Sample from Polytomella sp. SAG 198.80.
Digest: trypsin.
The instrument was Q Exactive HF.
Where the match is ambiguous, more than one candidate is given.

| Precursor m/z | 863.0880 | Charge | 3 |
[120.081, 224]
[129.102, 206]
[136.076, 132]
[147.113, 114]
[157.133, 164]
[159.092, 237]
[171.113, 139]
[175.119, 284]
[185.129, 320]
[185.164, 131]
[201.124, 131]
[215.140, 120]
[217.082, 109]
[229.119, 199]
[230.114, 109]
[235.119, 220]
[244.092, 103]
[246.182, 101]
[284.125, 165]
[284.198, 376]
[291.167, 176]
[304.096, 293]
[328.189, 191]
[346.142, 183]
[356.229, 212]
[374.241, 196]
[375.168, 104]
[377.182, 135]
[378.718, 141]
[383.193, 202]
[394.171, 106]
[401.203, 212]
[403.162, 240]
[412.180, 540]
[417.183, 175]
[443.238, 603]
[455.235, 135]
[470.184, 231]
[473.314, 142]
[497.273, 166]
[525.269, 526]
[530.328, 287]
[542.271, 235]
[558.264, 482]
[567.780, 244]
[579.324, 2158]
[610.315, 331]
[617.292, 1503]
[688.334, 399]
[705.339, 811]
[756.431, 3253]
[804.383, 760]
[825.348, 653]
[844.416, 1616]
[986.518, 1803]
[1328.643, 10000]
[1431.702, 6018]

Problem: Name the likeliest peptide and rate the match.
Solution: IATDWTSPHFPNSFTEPEGVQVK
Confidence: 99%
Could also be: n/a

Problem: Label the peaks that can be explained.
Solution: Imm-F 120.081, y1-H2O 129.102, y1 147.113, a2 157.133, Imm-W 159.092, b2 185.129, y2 246.182, PEG internal 284.125, y3-H2O 356.229, y3 374.241, WTS internal 375.168, y7(2+) 378.718, b4-H2O 383.193, b4 401.203, TDW internal 403.162, y8(2+) 443.238, y4 473.314, y5 530.328, b6 688.334, y7 756.431, y9 986.518, y13 1431.702

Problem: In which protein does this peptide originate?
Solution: Glycosyltransferase family 92 protein (PPAR00522_LOCUS6594, A0A7S0YDD0, Polytomella parva), residues 240 to 262.

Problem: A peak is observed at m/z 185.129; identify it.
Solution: The ion b2 accounts for m/z 185.129: the first 2 residues (IA), charge 1+.

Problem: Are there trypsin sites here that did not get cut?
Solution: Count: 0.

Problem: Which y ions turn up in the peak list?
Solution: y1, y2, y3, y4, y5, y7, y8, y9 and y13.